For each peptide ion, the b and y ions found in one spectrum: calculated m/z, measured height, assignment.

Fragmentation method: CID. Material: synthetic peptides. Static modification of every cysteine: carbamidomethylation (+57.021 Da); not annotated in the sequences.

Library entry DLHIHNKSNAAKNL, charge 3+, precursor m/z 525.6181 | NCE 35
[
#1 223.142|8 (y4++)
#2 229.118|18 (b2)
#3 240.134|1 (b4++)
#4 246.145|19 (y2)
#5 308.664|3 (b5++)
#6 315.682|15 (y6++)
#7 359.198|8 (y7++)
#8 366.177|86 (b3)
#9 374.240|12 (y3)
#10 445.277|23 (y4)
#11 473.249|37 (b8++)
#12 479.261|44 (b4)
#13 480.267|55 (y9++)
#14 516.314|30 (y5)
#15 530.270|14 (b9++)
#16 548.797|98 (y10++)
#17 565.789|17 (b10++)
#18 601.307|33 (b11++)
#19 605.339|81 (y11++)
#20 616.320|28 (b5)
#21 630.357|36 (y6)
#22 665.355|100 (b12++)
#23 673.868|45 (y12++)
#24 717.389|55 (y7)
#25 722.376|38 (b13++)
#26 730.363|15 (b6)
#27 730.410|15 (y13++)
#28 845.484|5 (y8)
#29 858.458|7 (b7)
#30 945.490|1 (b8)
#31 959.527|5 (y9)
#32 1059.533|1 (b9)
#33 1096.586|3 (y10)
#34 1130.570|2 (b10)
#35 1201.607|4 (b11)
#36 1209.670|1 (y11)
]

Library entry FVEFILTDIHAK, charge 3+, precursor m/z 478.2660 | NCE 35
[
#1 147.113|1 (y1)
#2 178.108|1 (y3++)
#3 218.150|1 (y2)
#4 234.650|1 (y4++)
#5 247.144|14 (b2)
#6 292.164|1 (y5++)
#7 342.687|6 (y6++)
#8 355.209|1 (y3)
#9 376.187|2 (b3)
#10 399.229|5 (y7++)
#11 455.771|3 (y8++)
#12 468.293|3 (y4)
#13 523.255|2 (b4)
#14 529.306|7 (y9++)
#15 583.320|6 (y5)
#16 593.827|100 (y10++)
#17 608.324|2 (b10++)
#18 636.339|7 (b5)
#19 643.361|10 (y11++)
#20 643.843|6 (b11++)
#21 684.367|14 (y6)
#22 749.423|2 (b6)
#23 797.452|6 (y7)
#24 850.471|1 (b7)
#25 910.536|2 (y8)
#26 965.498|1 (b8)
#27 1057.604|1 (y9)
#28 1078.582|1 (b9)
]

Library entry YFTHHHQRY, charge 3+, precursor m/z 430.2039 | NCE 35
[
#1 182.081|6 (y1)
#2 275.126|3 (b4++)
#3 302.154|17 (y4++)
#4 311.139|8 (b2)
#5 338.182|3 (y2)
#6 343.656|2 (b5++)
#7 370.683|18 (y5++)
#8 412.185|50 (b6++)
#9 412.187|50 (b3)
#10 439.212|14 (y6++)
#11 466.241|5 (y3)
#12 476.215|2 (b7++)
#13 489.736|100 (y7++)
#14 549.246|4 (b4)
#15 554.265|12 (b8++)
#16 563.271|52 (y8++)
#17 603.300|6 (y4)
#18 686.305|3 (b5)
#19 740.359|3 (y5)
#20 877.418|1 (y6)
]

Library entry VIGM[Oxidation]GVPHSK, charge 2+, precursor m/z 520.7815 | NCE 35
[
#1 147.113|1 (y1)
#2 213.160|16 (b2)
#3 234.145|5 (y2)
#4 270.181|4 (b3)
#5 371.204|5 (y3)
#6 386.195|7 (y7++)
#7 404.213|3 (b8++)
#8 414.705|70 (y8++)
#9 417.217|13 (b4)
#10 447.729|3 (b9++)
#11 468.257|100 (y4)
#12 471.247|32 (y9++)
#13 474.238|9 (b5)
#14 567.325|3 (y5)
#15 573.307|44 (b6)
#16 624.346|21 (y6)
#17 670.359|3 (b7)
#18 771.382|9 (y7)
#19 807.418|8 (b8)
#20 828.403|83 (y8)
#21 894.450|8 (b9)
#22 941.487|1 (y9)
]